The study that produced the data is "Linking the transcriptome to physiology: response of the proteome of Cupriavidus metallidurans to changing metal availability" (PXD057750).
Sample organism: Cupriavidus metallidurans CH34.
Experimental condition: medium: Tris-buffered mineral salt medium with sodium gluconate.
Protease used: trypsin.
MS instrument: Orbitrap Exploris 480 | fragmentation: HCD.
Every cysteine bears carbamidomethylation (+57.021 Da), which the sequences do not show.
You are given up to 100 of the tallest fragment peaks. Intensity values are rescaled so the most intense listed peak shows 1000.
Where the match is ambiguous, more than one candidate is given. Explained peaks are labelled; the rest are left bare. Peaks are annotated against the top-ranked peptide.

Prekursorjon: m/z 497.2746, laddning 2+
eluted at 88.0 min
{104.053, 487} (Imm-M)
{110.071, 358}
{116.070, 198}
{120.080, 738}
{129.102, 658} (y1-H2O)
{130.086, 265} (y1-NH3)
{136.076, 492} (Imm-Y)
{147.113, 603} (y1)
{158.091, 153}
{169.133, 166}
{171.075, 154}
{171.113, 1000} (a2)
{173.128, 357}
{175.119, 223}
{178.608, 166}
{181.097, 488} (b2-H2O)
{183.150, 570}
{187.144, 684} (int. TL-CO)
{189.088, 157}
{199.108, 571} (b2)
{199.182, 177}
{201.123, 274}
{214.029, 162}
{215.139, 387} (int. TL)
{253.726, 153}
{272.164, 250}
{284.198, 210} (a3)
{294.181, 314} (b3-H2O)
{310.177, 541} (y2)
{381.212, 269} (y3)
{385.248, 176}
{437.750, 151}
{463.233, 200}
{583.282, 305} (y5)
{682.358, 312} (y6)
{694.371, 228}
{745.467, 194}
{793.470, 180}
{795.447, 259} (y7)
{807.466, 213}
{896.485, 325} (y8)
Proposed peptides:
1. PTLVAMAYK (confidence 99%)
Calculated monoisotopic mass: 992.5365 Da | Precursor mass error: -1.9 ppm | Matched intensity: 59% | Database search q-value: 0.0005 | Observed mass: 992.535 Da | Order taken from the database: A5-M6